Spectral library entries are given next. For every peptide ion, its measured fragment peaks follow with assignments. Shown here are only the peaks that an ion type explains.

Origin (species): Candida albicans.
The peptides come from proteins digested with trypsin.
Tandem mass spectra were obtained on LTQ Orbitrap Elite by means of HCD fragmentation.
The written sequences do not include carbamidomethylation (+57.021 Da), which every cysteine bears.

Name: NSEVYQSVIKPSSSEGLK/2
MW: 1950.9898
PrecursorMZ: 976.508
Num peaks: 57
102.056 15 E immonium
129.103 25 y1-H2O
130.088 10 y1-NH3
136.076 17 Y immonium
147.114 26 y1
174.089 7 a2
184.073 6 b2-H2O
185.057 4 b2-NH3
201.125 4 internal-EV-CO
202.083 66 b2
217.083 4 internal-SE
229.119 3 internal-EV
242.188 4 y2-H2O
260.198 12 y2
263.142 7 internal-VY
292.131 13 internal-YQ
313.116 17 b3-H2O
314.101 5 b3-NH3
315.168 4 internal-QSV
317.220 17 y3
331.127 79 b3
361.152 5 internal-YQS-H2O
379.163 4 internal-YQS
391.201 4 internal-VYQ
402.202 6 a4
412.185 6 b4-H2O
413.166 6 b4-NH3
430.196 48 b4
446.262 4 y4
478.234 4 internal-VYQS
488.205 3 internal-PSSSE
565.269 4 a5
575.253 5 b5-H2O
593.261 8 b5
620.332 5 y6
680.381 4 y13²⁺
707.360 4 y7
721.319 5 b6
761.912 15 y14²⁺
786.402 9 y8-H2O
790.342 6 b7-H2O
804.414 100 y8
808.345 6 b7
811.449 9 y15²⁺
875.973 3 y16²⁺
889.411 6 b8-H2O
907.424 3 b8
914.500 4 y9-H2O
932.510 46 y9
967.507 3 p-H2O²⁺
968.000 13 p-NH3²⁺
1045.595 33 y10
1144.664 15 y11
1231.696 33 y12
1342.727 11 y13-NH3
1359.759 14 y13
1522.816 26 y14
ID confidence: almost certain

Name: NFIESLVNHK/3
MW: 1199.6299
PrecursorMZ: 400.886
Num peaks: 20
102.056 8 E immonium
110.072 36 H immonium
120.082 100 F immonium
129.103 44 y1-H2O
130.087 31 y1-NH3
147.114 57 y1
234.125 25 a2
245.094 4 b2-NH3
262.120 5 b2
266.164 7 y2-H2O
284.174 14 y2
349.207 5 y6²⁺
381.189 8 y3-NH3
398.218 24 y3
404.722 16 y7-H2O²⁺
480.259 5 y4-NH3
497.287 17 y4
610.368 6 y5
697.402 12 y6
826.449 7 y7
ID confidence: almost certain

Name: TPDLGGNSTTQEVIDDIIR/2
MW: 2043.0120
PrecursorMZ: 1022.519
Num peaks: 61
101.072 4 Q immonium
171.114 33 a2
175.120 35 y1
185.093 8 internal-PD-CO
185.167 3 internal-VI-CO
199.109 26 b2
201.125 10 internal-DL-CO
213.088 56 internal-PD
213.161 4 internal-VI
228.135 5 internal-LGG
229.120 6 internal-DL
230.115 7 internal-TQ
271.178 5 y2-NH3
286.142 4 a3
288.205 14 y2
296.126 19 b3-H2O
314.136 100 b3
326.172 18 internal-PDL
344.148 4 internal-IDD
383.195 7 internal-PDLG
399.226 27 a4
401.290 37 y3
409.211 8 b4-H2O
427.221 20 b4
440.220 6 internal-PDLGG
458.231 4 internal-TQEV
466.231 9 b5-H2O
484.243 10 b5
516.317 47 y4
523.252 8 b6-H2O
541.265 6 b6
554.259 5 internal-PDLGGN
614.313 3 y5-NH3
631.346 32 y5
637.296 5 b7-H2O
638.282 6 b7-NH3
655.307 9 b7
724.334 6 b8-H2O
742.338 7 b8
744.430 37 y6
825.374 5 b9-H2O
843.505 28 y7
962.992 3 y18-H2O²⁺
963.476 4 y18-NH3²⁺
963.979 5 y18-NH3²⁺ 13C
971.996 15 y18²⁺
1013.517 10 p-H2O²⁺
1014.013 16 p-NH3²⁺
1083.574 6 y9-NH3
1100.603 23 y9
1201.653 40 y10
1302.699 31 y11
1372.700 4 y12-NH3
1389.729 33 y12
1503.778 17 y13
1560.797 23 y14
1599.796 5 y15-H2O
1600.795 10 y15-NH3
1617.819 58 y15
1730.912 11 y16
1845.941 10 y17
ID confidence: almost certain

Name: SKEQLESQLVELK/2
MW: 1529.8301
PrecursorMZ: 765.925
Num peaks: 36
101.072 8 Q immonium
102.056 8 E immonium
129.103 100 y1-H2O
130.087 16 y1-NH3
147.114 38 y1
198.125 7 b2-H2O
199.109 3 b2-NH3
216.135 33 b2
242.187 3 y2-H2O
260.198 22 y2
327.167 12 b3-H2O
329.182 4 internal-SQL
341.220 5 internal-QLV
342.204 9 internal-LVE
345.179 14 b3
371.233 11 y3-H2O
389.242 11 y3
456.210 5 b4-NH3
458.224 3 internal-QLES
473.235 8 b4
488.311 9 y4
601.390 5 y5
715.363 4 b6
722.410 4 y12²⁺
757.415 5 p-NH3²⁺
816.489 13 y7
930.456 5 b8
945.532 17 y8
1025.520 3 b9-H2O
1043.541 6 b9
1058.619 14 y9
1142.614 4 b10
1169.657 4 y10-NH3
1186.686 8 y10
1271.646 5 b11
1315.713 15 y11
ID confidence: almost certain